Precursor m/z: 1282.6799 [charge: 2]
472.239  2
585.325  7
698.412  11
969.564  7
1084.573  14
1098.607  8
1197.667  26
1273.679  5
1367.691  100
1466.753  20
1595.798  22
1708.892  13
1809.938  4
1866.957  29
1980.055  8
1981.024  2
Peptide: VEKDLLGTLEVPADAYYGIQTLR (highly likely, 90%)
Elemental formula: C116H186N28O37
Matched intensity: 99%
Cleavages seen: 9 of 22
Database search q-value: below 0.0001
Neutral mass: 2563.345 Da
Annotation:
1084.573	y9
1367.691	y12
1466.753	y13
1595.798	y14
1708.892	y15
1809.938	y16
1866.957	y17
1980.055	y18
472.239	b4
585.325	b5
698.412	b6
969.564	b9
1098.607	b10
1197.667	b11
1273.679	parent-H2O^2+

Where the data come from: The sample was sourced from Pseudomonas putida KT2440. Proteolytic enzyme: trypsin. Instrument for these spectra: LTQ Orbitrap XL.